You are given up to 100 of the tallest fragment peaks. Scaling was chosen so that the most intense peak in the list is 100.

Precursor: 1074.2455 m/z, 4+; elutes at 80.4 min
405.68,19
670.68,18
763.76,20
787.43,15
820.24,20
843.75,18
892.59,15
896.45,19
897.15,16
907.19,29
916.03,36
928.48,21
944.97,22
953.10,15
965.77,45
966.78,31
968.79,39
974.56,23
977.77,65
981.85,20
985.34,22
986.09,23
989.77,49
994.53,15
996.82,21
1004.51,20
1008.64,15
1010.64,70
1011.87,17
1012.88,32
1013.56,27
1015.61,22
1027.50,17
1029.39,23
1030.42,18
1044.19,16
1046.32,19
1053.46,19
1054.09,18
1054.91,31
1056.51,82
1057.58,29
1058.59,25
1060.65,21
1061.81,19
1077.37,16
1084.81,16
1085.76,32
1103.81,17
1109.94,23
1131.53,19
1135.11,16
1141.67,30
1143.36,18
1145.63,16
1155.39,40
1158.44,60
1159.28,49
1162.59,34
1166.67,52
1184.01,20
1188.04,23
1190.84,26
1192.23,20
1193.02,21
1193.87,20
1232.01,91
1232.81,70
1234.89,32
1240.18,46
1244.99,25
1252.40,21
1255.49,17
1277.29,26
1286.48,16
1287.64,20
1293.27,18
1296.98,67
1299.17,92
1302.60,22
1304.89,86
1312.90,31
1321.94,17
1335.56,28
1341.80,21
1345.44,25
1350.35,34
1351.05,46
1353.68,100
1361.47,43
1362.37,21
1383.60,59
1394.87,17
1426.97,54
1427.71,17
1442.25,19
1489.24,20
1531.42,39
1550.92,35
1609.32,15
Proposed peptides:
1. NEGVSTQHNPEFTM(ox)LEFYQAYAN(deam)YHDLMDLTEELVK 0.50
2. NEGVSTQHNPEFTM(ox)LEFYQAYANYHDLMDLTEELVK selected as M+1 0.30
Either deamidation, or the instrument picked a heavier isotope.
Observed mass: 4292.953 Da
Peak identities for the leading candidate: 896.45 -> y15(2+), 916.03 -> b16(2+), 928.48 -> y8-H2O, 989.77 -> b17(2+), 1013.56 -> y17(2+), 1077.37 -> y9 or y18(2+), 1135.11 -> b19(2+), 1155.39 -> b29(3+), 1252.40 -> b21(2+), 1287.64 -> b22(2+) or y11-H2O, 1296.98 -> y21(2+), 1299.17 -> y32(3+), 1312.90 -> b33(3+), 1350.35 -> b34(3+), 1351.05 -> y34(3+), 1353.68 -> y22(2+), 1383.60 -> b35(3+), 1426.97 -> b24(2+) or y23(2+), 1609.32 -> b27(2+)

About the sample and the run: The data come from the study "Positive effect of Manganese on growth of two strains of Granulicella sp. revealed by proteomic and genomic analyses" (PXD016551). Species sampled: Granulicella sp. Experimental condition: strain: 5B5; genome: CP046444; material: cells (cytosolic protein extract); time: day 4 of growth; medium: PSYL5 medium. Proteolysis: trypsin. Instrument: LTQ Orbitrap Velos (fragmentation by CID). Fragment m/z values are accurate only to about 0.5.